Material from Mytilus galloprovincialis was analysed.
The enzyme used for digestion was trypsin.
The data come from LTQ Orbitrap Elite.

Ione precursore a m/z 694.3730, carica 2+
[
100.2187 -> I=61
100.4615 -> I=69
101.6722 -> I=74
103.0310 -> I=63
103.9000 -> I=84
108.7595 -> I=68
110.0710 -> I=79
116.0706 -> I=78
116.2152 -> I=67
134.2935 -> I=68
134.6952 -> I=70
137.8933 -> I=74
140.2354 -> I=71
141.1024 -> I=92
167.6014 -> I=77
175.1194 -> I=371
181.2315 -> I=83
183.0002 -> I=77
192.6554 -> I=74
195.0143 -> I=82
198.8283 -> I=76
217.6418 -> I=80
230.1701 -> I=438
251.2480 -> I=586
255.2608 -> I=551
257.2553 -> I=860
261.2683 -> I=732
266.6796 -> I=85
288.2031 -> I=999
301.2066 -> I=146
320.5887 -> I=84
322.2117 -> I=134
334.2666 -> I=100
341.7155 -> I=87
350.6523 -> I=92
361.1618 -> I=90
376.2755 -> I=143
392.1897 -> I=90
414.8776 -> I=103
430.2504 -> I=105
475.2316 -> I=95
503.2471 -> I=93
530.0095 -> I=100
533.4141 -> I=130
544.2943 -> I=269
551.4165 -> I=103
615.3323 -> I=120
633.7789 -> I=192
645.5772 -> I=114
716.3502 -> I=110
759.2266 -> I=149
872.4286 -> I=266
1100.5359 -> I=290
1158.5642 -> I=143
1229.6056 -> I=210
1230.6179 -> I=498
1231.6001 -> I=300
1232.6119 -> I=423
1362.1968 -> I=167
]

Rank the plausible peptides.
(+229.16)-AENAQELDIR (secure)

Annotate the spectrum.
175.12	y1
230.17	whole tag
288.20	y2
301.21	b1
430.25	b2
544.29	b3
615.33	b4
872.43	b6
1100.54	b8

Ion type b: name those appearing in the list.
b1, b2, b3, b4, b6 and b8.

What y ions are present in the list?
y1 and y2.

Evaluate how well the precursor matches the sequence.
By calculation the m/z is 694.3726, which means an error of +0.6 ppm.

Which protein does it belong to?
NCK adaptor protein 2 (MGAL_10B053519, A0A8B6DK55), residues 54 to 63.